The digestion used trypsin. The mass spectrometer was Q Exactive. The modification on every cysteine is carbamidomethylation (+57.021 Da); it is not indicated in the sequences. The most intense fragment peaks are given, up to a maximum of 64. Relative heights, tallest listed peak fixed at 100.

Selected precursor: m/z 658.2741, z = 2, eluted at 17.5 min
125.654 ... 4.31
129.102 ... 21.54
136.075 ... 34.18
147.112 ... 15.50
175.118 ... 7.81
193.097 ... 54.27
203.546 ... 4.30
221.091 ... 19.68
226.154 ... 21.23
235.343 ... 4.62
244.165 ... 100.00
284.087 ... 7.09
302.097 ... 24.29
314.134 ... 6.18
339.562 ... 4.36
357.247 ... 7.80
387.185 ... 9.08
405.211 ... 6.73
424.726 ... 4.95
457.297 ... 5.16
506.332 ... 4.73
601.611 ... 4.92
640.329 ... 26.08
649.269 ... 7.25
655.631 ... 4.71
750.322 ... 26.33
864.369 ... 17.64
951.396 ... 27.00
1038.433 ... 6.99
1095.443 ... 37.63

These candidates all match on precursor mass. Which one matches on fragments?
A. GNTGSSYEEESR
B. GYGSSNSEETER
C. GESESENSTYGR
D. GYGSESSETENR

B
Looking at matched b and y ions, we get 2 for A, 8 for B, 1 for C and 5 for D.

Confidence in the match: 99%
Annotation:
a2	193.097
y10	1095.443
imm Y	136.075
y8	951.396
y6	750.322
b2	221.091
y7	864.369
y1	175.118
prec-H2O(2+)	649.269
y9	1038.433
y3	405.211